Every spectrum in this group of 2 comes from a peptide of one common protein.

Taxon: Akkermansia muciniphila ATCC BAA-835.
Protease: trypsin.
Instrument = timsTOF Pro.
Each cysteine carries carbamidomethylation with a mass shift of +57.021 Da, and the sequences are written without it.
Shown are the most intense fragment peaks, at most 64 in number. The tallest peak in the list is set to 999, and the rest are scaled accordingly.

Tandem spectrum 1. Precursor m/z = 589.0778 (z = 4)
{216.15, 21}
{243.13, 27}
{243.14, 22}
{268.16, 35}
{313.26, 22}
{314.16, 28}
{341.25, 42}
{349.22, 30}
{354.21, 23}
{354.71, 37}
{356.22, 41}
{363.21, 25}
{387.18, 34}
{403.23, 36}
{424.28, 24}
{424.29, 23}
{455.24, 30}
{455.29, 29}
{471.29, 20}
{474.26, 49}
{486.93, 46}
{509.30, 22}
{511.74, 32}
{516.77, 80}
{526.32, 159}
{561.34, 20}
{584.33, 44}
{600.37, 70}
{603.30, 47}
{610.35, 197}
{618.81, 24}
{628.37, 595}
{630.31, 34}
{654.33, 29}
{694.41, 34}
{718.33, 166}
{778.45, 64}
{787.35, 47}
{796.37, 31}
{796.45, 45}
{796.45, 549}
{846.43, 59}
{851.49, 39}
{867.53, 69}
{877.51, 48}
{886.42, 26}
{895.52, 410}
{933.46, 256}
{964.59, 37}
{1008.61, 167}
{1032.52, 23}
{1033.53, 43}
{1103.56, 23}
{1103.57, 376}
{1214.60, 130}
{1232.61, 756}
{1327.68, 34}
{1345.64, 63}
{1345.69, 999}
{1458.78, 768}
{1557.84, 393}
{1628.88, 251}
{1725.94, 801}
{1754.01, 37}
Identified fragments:
403.23 → y4
474.26 → y5
603.30 → y6
718.33 → y7
846.43 → y8
933.46 → y9
1032.52 → y10
516.77 → y10++
1103.57 → y11
1232.61 → y12
1345.69 → y13
1458.78 → y14
486.93 → y14+++
1557.84 → y15
1628.88 → y16
1725.94 → y17
341.25 → b3
628.37 → b6
363.21 → b7++
796.45 → b8
895.52 → b9
1008.61 → b10
561.34 → b11++
584.33 → b17+++
1214.60 → y12-H2O
1327.68 → y13-H2O
509.30 → b5-H2O
610.35 → b6-H2O
354.21 → b7-H2O++
778.45 → b8-H2O
877.51 → b9-H2O
313.26 → a3
600.37 → a6
867.53 → a9
268.16 → PAV internal
356.22 → ILE internal
387.18 → VEGT internal
455.29 → VILE internal
Putative IDs:
1. KLVEGTPAVILEAVSKDEANAAK [99%]

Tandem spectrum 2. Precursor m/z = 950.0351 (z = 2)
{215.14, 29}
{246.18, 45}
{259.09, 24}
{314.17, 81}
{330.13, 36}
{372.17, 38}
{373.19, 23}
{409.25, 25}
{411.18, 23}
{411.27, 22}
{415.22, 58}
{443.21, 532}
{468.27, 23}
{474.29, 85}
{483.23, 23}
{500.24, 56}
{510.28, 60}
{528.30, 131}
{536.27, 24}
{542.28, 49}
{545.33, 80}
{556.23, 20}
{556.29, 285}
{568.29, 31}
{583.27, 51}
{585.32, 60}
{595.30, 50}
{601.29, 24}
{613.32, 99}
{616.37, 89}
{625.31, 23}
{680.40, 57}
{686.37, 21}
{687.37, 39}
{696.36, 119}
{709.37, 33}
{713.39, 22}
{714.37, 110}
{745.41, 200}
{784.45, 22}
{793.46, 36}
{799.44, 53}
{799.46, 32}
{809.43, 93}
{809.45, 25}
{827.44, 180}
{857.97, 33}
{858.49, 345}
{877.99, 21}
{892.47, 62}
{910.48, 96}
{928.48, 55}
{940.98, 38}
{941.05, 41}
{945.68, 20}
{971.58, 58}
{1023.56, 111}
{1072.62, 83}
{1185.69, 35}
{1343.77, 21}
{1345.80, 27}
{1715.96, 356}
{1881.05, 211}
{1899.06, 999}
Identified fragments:
246.18 → y2
474.29 → y4
545.33 → y5
616.37 → y6
745.41 → y7
858.49 → y8
971.58 → y9
1072.62 → y10
1185.69 → y11
1343.77 → y13
793.46 → y15++
857.97 → y16++
314.17 → b3
443.21 → b4
556.29 → b5
613.32 → b6
714.37 → b7
827.44 → b8
928.48 → b9
528.30 → y5-NH3
784.45 → y15-H2O++
595.30 → b6-H2O
696.36 → b7-H2O
809.43 → b8-H2O
910.48 → b9-H2O
1023.56 → b10-H2O
415.22 → a4
585.32 → a6
686.37 → a7
799.46 → a8
941.05 → precursor-H2O++
1899.06 → precursor
259.09 → EE internal
330.13 → AEE internal
Putative IDs:
1. IAEELGTLTILEAADLVK [99%]

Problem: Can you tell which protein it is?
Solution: Large ribosomal subunit protein bL12 (rplL, B2UQY3).

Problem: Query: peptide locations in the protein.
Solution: IAEELGTLTILEAADLVK (7-24), KLVEGTPAVILEAVSKDEANAAK (89-111).

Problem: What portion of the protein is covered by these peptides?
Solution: Coverage: 41 of 124 residues, 33%.